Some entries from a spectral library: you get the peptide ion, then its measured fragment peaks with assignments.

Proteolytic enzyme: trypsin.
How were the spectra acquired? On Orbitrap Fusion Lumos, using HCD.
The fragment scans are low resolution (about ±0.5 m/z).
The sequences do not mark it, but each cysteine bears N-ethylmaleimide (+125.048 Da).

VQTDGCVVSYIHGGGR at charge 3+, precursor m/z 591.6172
> 199.17; 4
> 211.13; 7
> 213.30; 3
> 217.10; 6
> 228.20; 21
> 229.09; 3
> 242.09; 3
> 298.42; 4
> 314.12; 6
> 329.15; 3
> 342.04; 4
> 346.02; 9 [y4]
> 384.98; 4
> 423.68; 6 [y8++]
> 424.57; 3
> 425.88; 3
> 473.25; 9 [y9++]
> 482.98; 17 [y5 or b5-H2O]
> 484.30; 13
> 499.50; 7
> 509.98; 3
> 522.85; 7
> 534.90; 4
> 546.56; 4
> 552.49; 18
> 555.27; 3
> 558.51; 6
> 574.24; 3
> 579.95; 15
> 582.75; 8
> 585.63; 29 [p-H2O+++]
> 586.92; 3
> 596.12; 6 [y6]
> 601.01; 3
> 613.00; 3
> 623.18; 3
> 637.05; 3
> 665.21; 18 [y12++]
> 700.04; 3
> 716.18; 5
> 722.40; 10
> 723.10; 5
> 738.98; 4
> 757.78; 3
> 759.21; 7 [y7]
> 764.42; 4
> 769.90; 4
> 773.33; 100 [y14++]
> 828.22; 8
> 828.94; 6
> 830.06; 7
> 837.13; 4
> 841.10; 19
> 846.26; 19 [y8]
> 867.17; 3
> 868.19; 3
> 869.27; 3
> 938.26; 3
> 945.10; 9
> 946.25; 3
> 968.73; 6
> 997.64; 3
> 1044.24; 3
> 1069.28; 25
Match probability: 0.99

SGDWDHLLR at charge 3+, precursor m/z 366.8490
> 110.06; 6 [immonium H]
> 117.04; 10 [a2]
> 127.03; 4 [b2-H2O]
> 130.08; 5
> 145.05; 15 [b2]
> 158.08; 4
> 159.12; 26 [immonium W]
> 173.11; 6
> 175.07; 12 [y1]
> 187.07; 4
> 199.15; 3
> 201.24; 5
> 211.32; 3
> 215.21; 6
> 243.05; 5
> 253.18; 4
> 254.13; 8
> 260.04; 4 [b3]
> 268.24; 5
> 269.74; 28 [y4++]
> 274.05; 9
> 284.01; 3
> 285.04; 3
> 288.15; 20 [y2]
> 296.06; 6
> 302.14; 12
> 307.22; 3
> 309.64; 4
> 318.37; 5
> 319.06; 3
> 327.17; 15 [y5++]
> 335.66; 3
> 341.01; 3
> 346.00; 3
> 349.21; 9
> 354.72; 4
> 361.12; 5
> 391.11; 6
> 401.16; 24 [y3]
> 402.27; 7 [y3 M+1]
> 411.64; 40 [y6-H2O++ or y6-NH3++]
> 417.14; 4
> 420.19; 43 [y6++]
> 425.09; 3
> 460.13; 5
> 468.96; 9
> 477.70; 53 [y7++]
> 478.38; 5
> 479.36; 3
> 489.07; 4
> 490.21; 17
> 497.18; 16 [y8-H2O++]
> 506.09; 100 [y8++]
> 506.81; 3
> 533.11; 5
> 538.21; 45 [y4]
> 583.15; 5
> 601.02; 3
> 619.04; 9
> 620.12; 15
> 635.34; 6
> 653.27; 46 [y5]
> 723.82; 3
> 839.23; 7
Match probability: 0.99

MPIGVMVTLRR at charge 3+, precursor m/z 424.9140
> 175.12; 3 [y1]
> 183.11; 6
> 200.14; 4 [b4++]
> 201.13; 4
> 211.13; 2
> 228.15; 2
> 229.10; 2 [b2]
> 342.13; 3 [b3]
> 381.29; 56 [y10+++ or b4-H2O]
> 388.11; 1
> 394.01; 1
> 407.53; 1
> 408.91; 7
> 419.13; 2 [p-H2O+++]
> 437.72; 2 [y7++]
> 466.23; 40 [y8++]
> 506.18; 2
> 507.09; 2
> 508.05; 3
> 508.97; 1
> 522.78; 41 [y9++]
> 527.50; 1
> 562.44; 4 [y10-H2O++]
> 571.30; 100 [y10++]
> 572.55; 1
> 619.17; 2
> 620.15; 2
> 621.35; 9
> 744.38; 2
> 758.17; 1
> 775.15; 1
> 914.26; 2
Match probability: 0.99

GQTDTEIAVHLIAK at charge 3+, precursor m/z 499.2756
> 129.06; 5
> 147.09; 5 [y1]
> 169.04; 20
> 186.01; 27 [b2]
> 187.00; 4
> 191.24; 3
> 217.11; 5
> 218.12; 5 [y2]
> 231.19; 3
> 248.86; 3
> 272.02; 4
> 287.17; 5
> 291.16; 6
> 302.24; 4
> 340.76; 3
> 341.87; 3
> 373.19; 4 [b7++]
> 376.18; 7 [y7++]
> 401.97; 3 [b4]
> 413.84; 4
> 429.03; 3
> 431.41; 3
> 433.03; 8 [y8++]
> 444.09; 4 [y4]
> 447.10; 6
> 454.01; 3
> 462.22; 4
> 468.42; 12
> 470.93; 3
> 474.12; 7
> 475.07; 3
> 478.45; 5
> 481.85; 30
> 483.23; 10
> 487.60; 100
> 490.23; 6
> 493.40; 60 [p-H2O+++]
> 496.99; 6
> 547.70; 17 [y10++]
> 560.06; 3
> 581.05; 10 [y5]
> 585.14; 3
> 596.16; 15 [y11-H2O++]
> 597.15; 15
> 605.27; 24 [y11++]
> 608.33; 3
> 622.21; 5
> 646.75; 14 [y12-H2O++]
> 655.79; 100 [y12++]
> 666.43; 4
> 680.22; 11 [y6]
> 681.31; 3 [y6 M+1]
> 694.96; 4
> 696.26; 8
> 702.12; 4
> 711.16; 11 [y13-NH3++ or y13-H2O++]
> 718.22; 4
> 751.48; 26 [y7]
> 779.26; 6
> 849.98; 3
> 864.25; 11 [y8]
> 884.18; 8
> 993.49; 4 [y9]
> 1094.27; 3
Match probability: 0.99

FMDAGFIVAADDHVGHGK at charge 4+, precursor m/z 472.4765
> 171.06; 8
> 187.09; 4
> 201.13; 4
> 203.16; 3
> 204.12; 5
> 244.16; 5
> 251.09; 3
> 272.17; 5
> 276.01; 6
> 314.10; 5
> 317.82; 5
> 341.11; 5 [y3]
> 358.84; 4
> 363.15; 4
> 369.21; 8 [y11+++]
> 372.91; 5
> 375.01; 9 [y7++]
> 387.31; 3
> 391.11; 5
> 398.17; 7 [y4]
> 423.39; 4
> 432.72; 9 [y8++]
> 443.96; 3
> 455.08; 5
> 456.10; 3
> 459.31; 7
> 463.88; 9
> 468.06; 25
> 468.80; 4
> 494.68; 15 [y10-H2O++]
> 497.14; 5 [y5]
> 503.75; 100 [y10++]
> 504.92; 4
> 510.11; 5
> 522.00; 8 [b5]
> 522.99; 4
> 538.05; 7
> 543.97; 7
> 544.62; 5
> 553.26; 71 [y11++]
> 567.10; 3
> 579.71; 4
> 590.36; 3
> 593.02; 3
> 602.23; 5
> 603.17; 3
> 609.35; 8
> 610.14; 5
> 634.05; 7 [y6]
> 634.88; 4
> 640.97; 6
> 644.05; 5
> 650.88; 7
> 651.69; 6
> 669.22; 28 [b6]
> 716.16; 4
> 744.07; 5
> 749.20; 4 [y7]
> 782.10; 9 [b7]
> 782.83; 3
> 847.07; 4
> 864.17; 9 [y8]
> 935.26; 7 [y9]
> 1006.08; 3
Match probability: 0.99